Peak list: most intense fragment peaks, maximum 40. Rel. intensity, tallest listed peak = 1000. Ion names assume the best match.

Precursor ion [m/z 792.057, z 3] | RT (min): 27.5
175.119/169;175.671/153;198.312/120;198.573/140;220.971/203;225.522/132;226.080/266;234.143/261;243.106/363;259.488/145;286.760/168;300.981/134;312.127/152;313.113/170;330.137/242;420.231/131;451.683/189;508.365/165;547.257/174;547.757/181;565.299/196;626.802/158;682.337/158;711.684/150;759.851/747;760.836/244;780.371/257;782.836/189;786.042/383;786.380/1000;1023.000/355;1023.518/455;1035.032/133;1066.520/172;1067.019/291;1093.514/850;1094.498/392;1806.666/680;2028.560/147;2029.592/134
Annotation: 226.080 (b2-NH3), 234.143 (y2), 243.106 (b2), 312.127 (b3-H2O), 313.113 (b3-NH3), 330.137 (b3), 547.257 (y10^2), 547.757 (y10^2 13C), 565.299 (y5), 682.337 (y19^3), 780.371 (b8-NH3), 786.042 (precursor-H2O^3), 786.380 (precursor-NH3^3), 1023.000 (y19^2), 1066.520 (y20^2), 1067.019 (y20^2 13C), 1093.514 (y10)
Rank 1: QNSPAGNKENIKPNETSPSFSK (prob. 60%)
Measured neutral mass: 2373.149 Da

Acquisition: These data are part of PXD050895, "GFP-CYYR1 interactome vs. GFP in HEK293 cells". The sample analysed here came from Homo sapiens. Protease: trypsin. How were the spectra acquired? On Q Exactive HF-X, using HCD.